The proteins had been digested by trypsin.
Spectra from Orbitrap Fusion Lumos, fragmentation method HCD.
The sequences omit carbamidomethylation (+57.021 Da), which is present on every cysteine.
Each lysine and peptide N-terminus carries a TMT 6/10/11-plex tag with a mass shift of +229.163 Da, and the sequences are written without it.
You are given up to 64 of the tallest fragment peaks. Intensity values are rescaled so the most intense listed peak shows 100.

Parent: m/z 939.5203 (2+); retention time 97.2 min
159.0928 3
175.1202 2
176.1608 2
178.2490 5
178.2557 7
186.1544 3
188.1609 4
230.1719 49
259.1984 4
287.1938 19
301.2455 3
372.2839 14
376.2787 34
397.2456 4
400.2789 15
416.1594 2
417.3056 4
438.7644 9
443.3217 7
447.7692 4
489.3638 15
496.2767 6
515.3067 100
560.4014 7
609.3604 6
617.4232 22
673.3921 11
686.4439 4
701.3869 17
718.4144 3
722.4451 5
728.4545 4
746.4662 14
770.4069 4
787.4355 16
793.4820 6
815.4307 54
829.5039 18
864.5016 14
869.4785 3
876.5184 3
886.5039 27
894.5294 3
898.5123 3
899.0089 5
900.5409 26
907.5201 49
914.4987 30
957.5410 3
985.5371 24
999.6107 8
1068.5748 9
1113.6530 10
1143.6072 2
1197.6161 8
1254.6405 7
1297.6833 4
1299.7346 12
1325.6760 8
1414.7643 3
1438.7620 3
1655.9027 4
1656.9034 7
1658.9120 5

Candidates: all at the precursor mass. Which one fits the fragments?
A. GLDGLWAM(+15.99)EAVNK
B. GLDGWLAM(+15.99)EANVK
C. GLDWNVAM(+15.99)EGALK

C; GLDWNVAM(+15.99)EGALK. b and y ions that find a matching peak: 4 for A, 4 for B and 12 for C.

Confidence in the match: confident
Peaks accounted for: [(159.0928, "Imm-W"), (230.1719, "tag ion"), (259.1984, "a1"), (287.1938, "b1"), (372.2839, "a2"), (376.2787, "y1"), (400.2789, "b2"), (416.1594, "internal-DWN"), (489.3638, "y2"), (515.3067, "b3"), (560.4014, "y3"), (617.4232, "y4"), (673.3921, "a4"), (701.3869, "b4"), (728.4545, "y5-18"), (746.4662, "y5"), (787.4355, "a5"), (815.4307, "b5"), (829.5039, "y6-64"), (886.5039, "a6"), (900.5409, "y7-64"), (907.5201, "prec-64^2+"), (914.4987, "b6"), (957.5410, "a7"), (985.5371, "b7"), (999.6107, "y8-64"), (1068.5748, "b8-64"), (1113.6530, "y9-64"), (1197.6161, "b9-64"), (1254.6405, "b10-64"), (1299.7346, "y10-64"), (1325.6760, "b11-64"), (1414.7643, "y11-64"), (1438.7620, "b12-64")]